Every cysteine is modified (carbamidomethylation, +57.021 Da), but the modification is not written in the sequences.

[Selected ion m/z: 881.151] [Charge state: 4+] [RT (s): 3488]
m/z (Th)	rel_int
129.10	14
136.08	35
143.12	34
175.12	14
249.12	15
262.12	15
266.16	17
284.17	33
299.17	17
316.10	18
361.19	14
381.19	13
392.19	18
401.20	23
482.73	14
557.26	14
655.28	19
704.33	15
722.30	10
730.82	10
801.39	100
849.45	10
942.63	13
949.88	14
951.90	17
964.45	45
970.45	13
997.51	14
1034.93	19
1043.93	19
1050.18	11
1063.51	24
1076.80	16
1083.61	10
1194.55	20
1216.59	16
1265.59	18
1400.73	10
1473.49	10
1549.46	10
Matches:
1. AVQGM[+15.9949]LDFDYVCSRDEPSVAAMVYPFTGDHK [0.90]
Modified residues: oxidation on M5
Molecular formula: C154H229N39O50S3
Calculated monoisotopic mass: 3520.5738 Da
Intensity explained: 71%
Backbone bonds with an ion: 11 of 30
Protein: ATP-citrate synthase (ACLY, P53396)
Protein positions: 508-538
Taxon: Homo sapiens
Measured neutral mass: 3520.575 Da
Stretches of unproven order: A1-Q3, G4-E16, P17-S18, V19-A20, T27-D29, H30-K31
Ions assigned:
- 801.39: y_7
- 964.45: y_8
- 136.08: immonium Y
- 143.12: a_2
- 284.17: y_2
- 1063.51: y_9
- 401.20: y_7++
- 1194.55: y_10
- 1034.93: b_18-H2O++
- 1043.93: b_18++
- 655.28: int. PFTGDH
- 1265.59: y_11
- 392.19: y_7-H2O++
- 951.90: b_16++
- 266.16: y_2-H2O
- 299.17: b_3
- 249.12: int. FT
- 704.33: y_6
- 129.10: y_1-H2O
- 557.26: y_5
- 482.73: y_8++
- 381.19: y_3-H2O

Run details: Sample from Homo sapiens. The protease here was trypsin. Which fragmentation method? HCD.